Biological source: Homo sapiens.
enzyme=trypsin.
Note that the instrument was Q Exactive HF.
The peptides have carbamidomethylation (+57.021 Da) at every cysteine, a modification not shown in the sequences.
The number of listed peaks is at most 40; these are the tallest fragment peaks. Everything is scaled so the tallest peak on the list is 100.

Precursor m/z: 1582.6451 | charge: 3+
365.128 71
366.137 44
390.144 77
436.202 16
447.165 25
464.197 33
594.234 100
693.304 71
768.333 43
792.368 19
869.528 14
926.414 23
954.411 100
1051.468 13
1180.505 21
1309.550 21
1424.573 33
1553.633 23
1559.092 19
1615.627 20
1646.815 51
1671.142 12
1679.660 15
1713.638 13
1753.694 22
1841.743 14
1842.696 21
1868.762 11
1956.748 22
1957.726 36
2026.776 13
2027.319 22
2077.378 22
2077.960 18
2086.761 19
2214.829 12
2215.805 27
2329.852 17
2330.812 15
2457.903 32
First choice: DTWVEHWPEEDECQ[Deamidated]DEENQKQCQDLGAFTESMVVFGCPN via the M+1 peak
Chance of being right: 0.80
Not ruled out: -
Measured neutral mass: 4744.913 Da (M+1 peak)
Fragment assignments: 365.128 (internal FGC) | 390.144 (y3) | 447.165 (y4) | 464.197 (internal VFGC) | 594.234 (y5) | 693.304 (y6) | 768.333 (b6) | 792.368 (y7) | 926.414 (a7) | 954.411 (b7) | 1051.468 (b8) | 1180.505 (b9) | 1309.550 (b10) | 1424.573 (b11) | 1553.633 (b12) | 1559.092 (b24^2) | 1615.627 (b25^2) | 1671.142 (b27-NH3^2) | 1679.660 (b27^2) | 1713.638 (b13) | 1842.696 (b14) | 1957.726 (b15) | 2086.761 (b16) | 2215.805 (b17) | 2329.852 (b18) | 2457.903 (b19)